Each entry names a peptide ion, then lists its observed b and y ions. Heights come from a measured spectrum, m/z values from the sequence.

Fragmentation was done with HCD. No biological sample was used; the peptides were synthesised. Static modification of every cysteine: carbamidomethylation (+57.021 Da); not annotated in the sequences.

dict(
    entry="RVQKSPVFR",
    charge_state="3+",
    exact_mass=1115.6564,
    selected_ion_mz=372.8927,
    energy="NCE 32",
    mz=np.array([175.119, 192.621, 211.132, 256.177, 256.669, 259.658, 300.185, 303.174, 322.187, 348.711, 384.235, 398.245, 421.256, 471.780, 480.785, 512.330, 518.309, 599.362, 605.341, 733.436]),
    ab=np.array([30, 1, 1, 22, 1, 28, 21, 1, 32, 1, 30, 1, 46, 1, 1, 37, 100, 4, 21, 2]),
    annotation=["y1", "b3++", "y3++", "b2", "b4++", "y4++", "b5++", "y5++", "y2", "b6++", "b3", "b7++", "y3", "b8++", "y8++", "b4", "y4", "b5", "y5", "y6"]
)

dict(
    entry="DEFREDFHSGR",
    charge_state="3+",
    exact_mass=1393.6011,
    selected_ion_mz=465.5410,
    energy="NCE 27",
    mz=np.array([175.119, 228.619, 232.140, 245.077, 274.627, 302.154, 319.172, 339.148, 359.667, 392.145, 396.662, 424.188, 456.231, 470.196, 502.239, 538.725, 548.246, 575.773, 582.241, 603.300, 610.752, 640.294, 677.289, 718.327, 792.316, 847.369, 939.384]),
    ab=np.array([4, 47, 6, 7, 1, 100, 65, 1, 3, 1, 2, 2, 21, 1, 4, 7, 10, 26, 2, 2, 1, 3, 6, 1, 53, 1, 16]),
    annotation=["y1", "y4++", "y2", "b2", "b4++", "y5++", "y3", "b5++", "y6++", "b3", "b6++", "y7++", "y4", "b7++", "y8++", "b8++", "b4", "y9++", "b9++", "y5", "b10++", "y10++", "b5", "y6", "b6", "y7", "b7"]
)

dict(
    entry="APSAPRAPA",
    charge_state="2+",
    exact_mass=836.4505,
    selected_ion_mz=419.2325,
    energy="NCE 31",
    mz=np.array([169.097, 187.108, 256.129, 256.153, 258.145, 290.664, 326.182, 327.166, 374.709, 383.714, 414.246, 511.299, 580.320, 582.336, 651.357, 669.368, 766.421]),
    ab=np.array([11, 4, 6, 6, 1, 1, 1, 1, 1, 28, 2, 48, 2, 25, 5, 100, 10]),
    annotation=["b2", "y2", "b3", "y5++", "y3", "b6++", "b7++", "b4", "b8++", "y8++", "y4", "y5", "b6", "y6", "b7", "y7", "y8"]
)

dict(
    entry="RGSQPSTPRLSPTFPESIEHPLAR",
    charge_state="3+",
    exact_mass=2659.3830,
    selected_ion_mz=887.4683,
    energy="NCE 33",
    mz=np.array([175.119, 246.156, 301.162, 429.220, 456.293, 484.257, 540.799, 574.807, 584.315, 593.352, 613.305, 648.341, 683.365, 714.353, 722.394, 747.391, 756.900, 869.947, 922.510, 974.026, 1034.526, 1051.553, 1103.056, 1116.592, 1148.606, 1151.582, 1243.643, 1252.648, 1295.674, 1493.775]),
    ab=np.array([77, 11, 6, 23, 48, 38, 7, 25, 18, 100, 7, 10, 10, 33, 12, 10, 21, 20, 37, 11, 99, 10, 33, 26, 75, 15, 20, 33, 14, 22]),
    annotation=["y1", "y2", "b3", "b4", "y4", "b9++", "b10++", "y10++", "b11++", "y5", "b6", "y11++", "b13++", "b7", "y6", "y13++", "b14++", "b16++", "y8", "y17++", "b19++", "y9", "b20++", "y20++", "y10", "b21++", "b23++", "y23++", "y11", "y13"]
)

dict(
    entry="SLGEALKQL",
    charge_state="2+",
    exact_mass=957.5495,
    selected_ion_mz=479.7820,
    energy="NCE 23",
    mz=np.array([132.102, 201.123, 258.145, 260.160, 350.205, 379.724, 387.187, 388.255, 414.235, 436.266, 458.225, 501.340, 571.309, 572.377, 699.404, 701.419, 758.441, 827.462, 871.525]),
    ab=np.array([9, 48, 8, 6, 1, 2, 7, 14, 7, 4, 5, 10, 6, 20, 7, 7, 100, 16, 1]),
    annotation=["y1", "b2", "b3", "y2", "b7++", "y7++", "b4", "y3", "b8++", "y8++", "b5", "y4", "b6", "y5", "b7", "y6", "y7", "b8", "y8"]
)

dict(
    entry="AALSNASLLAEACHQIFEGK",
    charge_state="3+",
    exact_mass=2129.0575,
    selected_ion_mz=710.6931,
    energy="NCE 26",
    mz=np.array([143.081, 147.113, 204.134, 256.166, 333.177, 343.198, 429.727, 457.241, 480.245, 509.742, 528.278, 545.261, 593.329, 609.782, 615.310, 645.301, 701.843, 705.346, 721.388, 728.394, 758.385, 769.375, 801.901, 837.419, 858.447, 894.441, 899.451, 937.957, 994.499, 1018.477, 1030.017, 1089.515, 1218.557, 1289.594, 1402.678, 1515.762]),
    ab=np.array([17, 1, 9, 14, 4, 7, 1, 3, 8, 1, 4, 3, 3, 4, 1, 13, 18, 7, 3, 1, 14, 1, 56, 31, 4, 42, 1, 100, 30, 5, 3, 5, 5, 6, 3, 1]),
    annotation=["b2", "y1", "y2", "b3", "y3", "b4", "y7++", "b5", "y4", "y8++", "b6", "y9++", "y5", "y10++", "b7", "y11++", "y12++", "b14++", "y6", "b8", "y13++", "b15++", "y14++", "y15++", "y7", "y16++", "b17++", "y17++", "y18++", "y8", "y19++", "y9", "y10", "y11", "y12", "y13"]
)